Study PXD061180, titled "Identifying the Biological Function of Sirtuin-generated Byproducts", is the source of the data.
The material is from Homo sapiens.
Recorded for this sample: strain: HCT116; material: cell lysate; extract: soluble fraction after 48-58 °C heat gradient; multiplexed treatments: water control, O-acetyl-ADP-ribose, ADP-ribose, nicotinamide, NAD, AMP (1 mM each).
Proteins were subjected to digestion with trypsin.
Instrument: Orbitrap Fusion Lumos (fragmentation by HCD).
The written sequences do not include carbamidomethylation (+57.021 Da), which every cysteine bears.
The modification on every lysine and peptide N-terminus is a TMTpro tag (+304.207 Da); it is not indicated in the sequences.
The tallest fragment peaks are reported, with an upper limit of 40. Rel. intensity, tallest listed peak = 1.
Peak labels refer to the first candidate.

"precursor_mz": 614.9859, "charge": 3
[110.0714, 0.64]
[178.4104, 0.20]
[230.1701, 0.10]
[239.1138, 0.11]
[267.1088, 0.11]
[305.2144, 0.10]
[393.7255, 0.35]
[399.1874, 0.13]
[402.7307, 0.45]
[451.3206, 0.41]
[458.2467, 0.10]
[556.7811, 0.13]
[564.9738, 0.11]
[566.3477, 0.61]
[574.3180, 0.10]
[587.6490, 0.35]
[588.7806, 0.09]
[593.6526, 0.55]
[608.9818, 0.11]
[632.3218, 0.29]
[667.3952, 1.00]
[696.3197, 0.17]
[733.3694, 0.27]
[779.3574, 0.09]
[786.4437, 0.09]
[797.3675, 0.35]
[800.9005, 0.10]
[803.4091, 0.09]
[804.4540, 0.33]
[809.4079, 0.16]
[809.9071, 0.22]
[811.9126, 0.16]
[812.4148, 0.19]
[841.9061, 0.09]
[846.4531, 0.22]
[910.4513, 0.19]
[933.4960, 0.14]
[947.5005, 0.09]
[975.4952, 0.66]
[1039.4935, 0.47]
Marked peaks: 451.32 y1 +K; 566.35 y2 +D; 667.40 y3 +T; 804.45 y4 +H; 402.73 y4 2+; 933.50 y5 +E; 574.32 y7 2+ +TL; 696.32 b3 +M(+15.99)ED; 797.37 b4 +T; 910.45 b5 +L; 1039.49 b6 +E; 588.78 b7 2+ +H; 786.44 y4-H2O; 393.73 y4-H2O 2+; 458.25 y5-H2O 2+; 632.32 b3-CH4SO; 733.37 b4-CH4SO; 779.36 b4-H2O; 846.45 b5-CH4SO; 975.50 b6-CH4SO; 593.65 parent-CH4SO 3+; 608.98 parent-H2O 3+; 239.11 HT internal; 267.11 EH internal; 110.07 imm H; 305.21 cleaved tag
Call: M(+15.99)EDTLEHTDK
Certainty: 0.99
Mods: oxidation on M1
Elemental formula: C65[13C]14H129N15[15N]4O28S
Mass error: +1.8 ppm
Intensity explained: 79%
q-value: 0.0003
Protein's organism: Homo sapiens
Measured neutral mass: 1841.936 Da